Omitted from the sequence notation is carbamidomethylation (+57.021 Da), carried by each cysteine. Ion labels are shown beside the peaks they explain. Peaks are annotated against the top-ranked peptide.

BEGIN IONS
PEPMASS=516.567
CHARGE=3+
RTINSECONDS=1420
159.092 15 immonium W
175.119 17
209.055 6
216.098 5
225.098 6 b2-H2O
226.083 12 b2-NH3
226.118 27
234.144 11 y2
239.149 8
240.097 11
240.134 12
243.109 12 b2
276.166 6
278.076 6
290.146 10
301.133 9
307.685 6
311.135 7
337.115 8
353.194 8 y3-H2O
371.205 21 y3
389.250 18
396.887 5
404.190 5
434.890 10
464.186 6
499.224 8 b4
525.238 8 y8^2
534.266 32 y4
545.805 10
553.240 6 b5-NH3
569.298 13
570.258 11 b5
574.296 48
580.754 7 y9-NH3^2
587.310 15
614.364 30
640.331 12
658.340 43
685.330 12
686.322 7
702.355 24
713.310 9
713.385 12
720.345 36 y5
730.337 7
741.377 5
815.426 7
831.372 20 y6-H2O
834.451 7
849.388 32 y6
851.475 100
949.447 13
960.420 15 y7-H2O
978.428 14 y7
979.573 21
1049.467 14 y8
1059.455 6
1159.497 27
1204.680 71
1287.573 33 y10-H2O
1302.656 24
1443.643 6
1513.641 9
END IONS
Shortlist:
1. NQQQAEEWYHSK (99%)
Modified residues: none | Share of listed intensity explained: 31% | From protein: Low molecular weight neuronal intermediate filament (neff1, A0A6P6MXY0) | Position in protein: 280-291 | Precursor neutral mass: 1546.679 Da

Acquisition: The material is from Carassius carassius. Digestion was done with trypsin. For these measurements the instrument was Q Exactive.